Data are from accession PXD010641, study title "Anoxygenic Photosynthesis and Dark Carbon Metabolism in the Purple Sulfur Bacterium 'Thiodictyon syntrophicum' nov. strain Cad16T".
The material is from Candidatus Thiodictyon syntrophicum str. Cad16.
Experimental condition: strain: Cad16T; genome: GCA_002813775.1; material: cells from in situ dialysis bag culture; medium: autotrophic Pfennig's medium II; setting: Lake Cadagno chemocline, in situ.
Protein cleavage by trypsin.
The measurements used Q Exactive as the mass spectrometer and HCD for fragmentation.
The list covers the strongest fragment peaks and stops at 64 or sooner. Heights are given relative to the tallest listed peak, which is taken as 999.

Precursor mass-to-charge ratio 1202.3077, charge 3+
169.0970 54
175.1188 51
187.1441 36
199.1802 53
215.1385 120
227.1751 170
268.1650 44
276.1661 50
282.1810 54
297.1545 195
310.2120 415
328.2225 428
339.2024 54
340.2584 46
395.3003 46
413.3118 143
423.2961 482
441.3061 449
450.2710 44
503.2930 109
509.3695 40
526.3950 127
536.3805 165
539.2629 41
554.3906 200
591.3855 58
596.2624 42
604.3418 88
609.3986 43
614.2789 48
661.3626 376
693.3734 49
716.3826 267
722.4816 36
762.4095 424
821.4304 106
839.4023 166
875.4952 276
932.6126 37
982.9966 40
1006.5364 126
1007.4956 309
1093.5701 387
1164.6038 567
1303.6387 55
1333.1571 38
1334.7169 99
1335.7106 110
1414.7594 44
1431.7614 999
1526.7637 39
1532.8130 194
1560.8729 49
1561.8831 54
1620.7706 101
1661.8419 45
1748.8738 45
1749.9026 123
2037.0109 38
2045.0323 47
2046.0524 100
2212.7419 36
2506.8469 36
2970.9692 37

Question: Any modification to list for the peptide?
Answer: Nope.

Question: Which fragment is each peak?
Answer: 169.0970 is internal PA, 175.1188 is y1, 187.1441 is internal LT-CO, 199.1802 is a2, 215.1385 is internal LT, 227.1751 is b2, 268.1650 is internal PGI, 276.1661 is y2, 282.1810 is internal LPA, 297.1545 is internal PAQ, 310.2120 is b3-H2O, 328.2225 is b3, 339.2024 is internal PLAG, 413.3118 is a4, 423.2961 is b4-H2O, 441.3061 is b4, 450.2710 is internal PAPLA, 503.2930 is y4, 526.3950 is a5, 536.3805 is b5-H2O, 554.3906 is b5, 604.3418 is y5, 614.2789 is internal PAQSET, 661.3626 is y6, 716.3826 is y14(2+), 722.4816 is b7, 762.4095 is y7, 875.4952 is y8, 932.6126 is b9, 1006.5364 is y9, 1093.5701 is y10, 1164.6038 is y11, 1334.7169 is y13, 1335.7106 is y13 M+1, 1431.7614 is y14, 1532.8130 is y15, 1560.8729 is b15, 1561.8831 is b15 M+1, 1661.8419 is y16, 1748.8738 is y17, 2045.0323 is y20, 2046.0524 is y20 M+1

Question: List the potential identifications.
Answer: LLTLLPAPLAGWQADPAQSETPGIASMITGTNLTR, firm, 99%

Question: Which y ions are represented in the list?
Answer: y1, y2, y4, y5, y6, y7, y8, y9, y10, y11, y13, y14, y15, y16, y17 and y20.